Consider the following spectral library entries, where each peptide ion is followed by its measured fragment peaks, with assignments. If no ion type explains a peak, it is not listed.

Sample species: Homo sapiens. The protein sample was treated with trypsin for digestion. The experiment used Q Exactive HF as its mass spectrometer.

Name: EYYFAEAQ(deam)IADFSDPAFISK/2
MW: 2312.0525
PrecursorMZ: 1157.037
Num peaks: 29
201.087 78 int. AE
234.145 182 y(2)+
265.118 142 a(2)+
293.112 266 b(2)+
311.138 76 int. YF
316.165 81 int. PAF
347.227 126 y(3)+
348.153 95 int. FAE
438.166 160 b(3)-H2O+
456.173 134 b(3)+
494.294 83 y(4)+
511.215 88 int. YFAE
585.234 81 b(4)-H2O+
656.267 95 b(5)-H2O+
662.387 999 y(6)+
674.277 99 b(5)+
777.411 119 y(7)+
803.320 74 b(6)+
864.441 127 y(8)+
874.366 84 b(7)+
1003.411 111 b(8)+
1011.523 170 y(9)+
1126.541 232 y(10)+
1197.577 412 y(11)+
1310.661 254 y(12)+
1439.714 167 y(13)+
1510.739 224 y(14)+
1639.793 142 y(15)+
1710.792 78 y(16)+
Estimated probability: 99%

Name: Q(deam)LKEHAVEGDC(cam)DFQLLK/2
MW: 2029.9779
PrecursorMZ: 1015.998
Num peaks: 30
147.113 157 y(1)+
260.197 246 y(2)+
373.280 356 y(3)+
482.261 367 b(4)-H2O+
500.272 518 b(4)+
619.323 280 b(5)-H2O+
637.331 427 b(5)+
648.406 530 y(5)+
690.358 319 b(6)-H2O+
708.365 405 b(6)+
765.833 134 b(13)++
766.356 280 y(13)++
789.426 372 b(7)-H2O+
807.433 460 b(7)+
820.855 338 b(14)-H2O++
829.857 383 b(14)++
886.405 300 b(15)++
894.923 279 y(15)++
923.459 307 y(7)+
936.471 338 b(8)+
1006.988 999 precursor-H2O++
1095.511 759 y(9)+
1224.571 748 y(10)+
1323.626 799 y(11)+
1383.594 353 b(12)+
1394.668 839 y(12)+
1530.678 278 b(13)+
1531.715 738 y(13)+
1658.703 159 b(14)+
1660.756 299 y(14)+
Estimated probability: 99%